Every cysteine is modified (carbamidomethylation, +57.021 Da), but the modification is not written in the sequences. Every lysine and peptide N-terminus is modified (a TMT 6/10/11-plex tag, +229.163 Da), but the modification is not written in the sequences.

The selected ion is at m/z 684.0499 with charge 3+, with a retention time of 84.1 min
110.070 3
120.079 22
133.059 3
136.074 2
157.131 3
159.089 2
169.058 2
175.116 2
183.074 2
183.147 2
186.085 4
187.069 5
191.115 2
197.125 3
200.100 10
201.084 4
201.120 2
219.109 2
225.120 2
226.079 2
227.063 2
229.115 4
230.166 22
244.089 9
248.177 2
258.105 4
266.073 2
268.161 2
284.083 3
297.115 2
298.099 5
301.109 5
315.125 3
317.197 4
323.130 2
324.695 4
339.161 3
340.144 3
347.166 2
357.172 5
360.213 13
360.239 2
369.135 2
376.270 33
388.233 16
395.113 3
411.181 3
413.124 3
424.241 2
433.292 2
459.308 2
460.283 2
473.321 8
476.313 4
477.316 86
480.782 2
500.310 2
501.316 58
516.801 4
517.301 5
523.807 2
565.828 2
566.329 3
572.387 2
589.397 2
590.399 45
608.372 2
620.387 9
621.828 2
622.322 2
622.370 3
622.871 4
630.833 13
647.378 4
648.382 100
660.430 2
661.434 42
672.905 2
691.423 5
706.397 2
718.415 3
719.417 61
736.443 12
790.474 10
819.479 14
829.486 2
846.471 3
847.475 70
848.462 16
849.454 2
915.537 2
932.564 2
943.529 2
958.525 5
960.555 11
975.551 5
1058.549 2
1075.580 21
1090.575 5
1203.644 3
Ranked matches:
  SALFAQLN(deam)QGEAITK (99%)
PTMs: deamidation on N8 | Theoretical neutral mass: 2049.1512 Da | Precursor mass error: -11.4 ppm | Share of listed intensity explained: 80% | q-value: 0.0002 | Source protein: Adenylyl cyclase-associated protein 2 (Cap2, Q9CYT6) | Location: 261-275 | Observed mass: 2049.128 Da | Stretches of unproven order: none
Peak assignments:
120.079  immonium F
169.058  internal GE-H2O
183.074  internal EA-H2O
186.085  internal QG
187.069  internal GE
191.115  internal FA-CO
200.100  internal AQ
201.084  internal EA
201.120  internal LN(deam)-CO
219.109  internal FA
229.115  internal LN(deam)
230.166  tag ion
244.089  internal N(deam)Q
258.105  internal GEA
297.115  internal QGE-H2O
301.109  internal N(deam)QG
315.125  internal QGE
317.197  b1
347.166  internal FAQ
357.172  internal QLN(deam)
360.239  a2
376.270  y1
388.233  b2
459.308  y2-H2O
473.321  a3
477.316  y2
501.316  b3
572.387  y3-H2O
590.399  y3
620.387  a4
648.382  b4
661.434  y4
691.423  a5
719.417  b5
790.474  y5
819.479  a6
829.486  y6-H2O
847.475  b6
932.564  a7
943.529  b7-NH3
958.525  y7-NH3
960.555  b7
975.551  y7
1058.549  b8-NH3
1075.580  b8
1090.575  y8
1203.644  b9

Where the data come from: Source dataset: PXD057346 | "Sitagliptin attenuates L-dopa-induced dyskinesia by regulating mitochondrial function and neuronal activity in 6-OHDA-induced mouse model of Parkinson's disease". The sample is from Mus musculus. The sample: run type: fraction series; material: striatum; mixed conditions: vehicle + L-dopa and sitagliptin + L-dopa; fraction: fraction 07. Cleaved with trypsin. Instrument: Orbitrap Exploris 240 (fragmentation by HCD).